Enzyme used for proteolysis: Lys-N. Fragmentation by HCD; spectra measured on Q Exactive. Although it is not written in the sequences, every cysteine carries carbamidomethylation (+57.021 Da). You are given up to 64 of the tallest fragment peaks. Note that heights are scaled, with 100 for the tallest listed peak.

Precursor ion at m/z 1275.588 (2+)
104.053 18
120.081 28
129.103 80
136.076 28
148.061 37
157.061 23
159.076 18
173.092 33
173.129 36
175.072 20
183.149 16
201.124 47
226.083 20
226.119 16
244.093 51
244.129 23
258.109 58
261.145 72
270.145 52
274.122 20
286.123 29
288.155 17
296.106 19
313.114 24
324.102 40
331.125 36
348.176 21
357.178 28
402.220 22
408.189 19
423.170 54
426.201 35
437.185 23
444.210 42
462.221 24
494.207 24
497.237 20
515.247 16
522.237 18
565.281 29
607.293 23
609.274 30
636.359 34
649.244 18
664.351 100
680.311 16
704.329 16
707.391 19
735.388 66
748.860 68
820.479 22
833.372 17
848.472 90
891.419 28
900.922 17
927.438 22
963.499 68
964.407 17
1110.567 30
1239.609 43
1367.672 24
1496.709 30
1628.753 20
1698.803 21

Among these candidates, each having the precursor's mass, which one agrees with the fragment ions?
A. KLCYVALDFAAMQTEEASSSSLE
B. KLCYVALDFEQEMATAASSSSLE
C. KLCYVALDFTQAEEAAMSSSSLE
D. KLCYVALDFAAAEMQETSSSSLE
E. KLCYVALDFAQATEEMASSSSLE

Selected: B, KLCYVALDFEQEMATAASSSSLE. Counting the matched b and y ions gives 13 for A, 18 for B, 12 for C, 12 for D and 13 for E.

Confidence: 99%
Matched peaks:
- b5+, 664.351
- b7+, 848.472
- y2+, 261.145
- b8+, 963.499
- b12++, 748.860
- b6+, 735.388
- int EQ, 258.109
- int CYV, 423.170
- int SSL-H2O, 270.145
- int SL, 201.124
- b10+, 1239.609
- int CY, 324.102
- y1+, 148.061
- int SL-CO, 173.129
- a5+, 636.359
- int AT, 173.092
- y6+, 609.274
- b12+, 1496.709
- b9+, 1110.567
- b4+, 565.281
- Imm-F, 120.081
- b15-H2O++, 891.419
- Imm-Y, 136.076
- int CYVA, 494.207
- b11+, 1367.672
- int ATA, 244.129
- int LCY, 437.185
- int SS-H2O, 157.061
- b3+, 402.220
- a7+, 820.479
- b14+, 1698.803
- y3+, 348.176
- int SS, 175.072
- int LC, 274.122
- int CY-CO, 296.106
- a6+, 707.391
- int AS, 159.076
- Imm-M, 104.053
- y5+, 522.237
- int SSL, 288.155
- int ATA-H2O, 226.119
- y7+, 680.311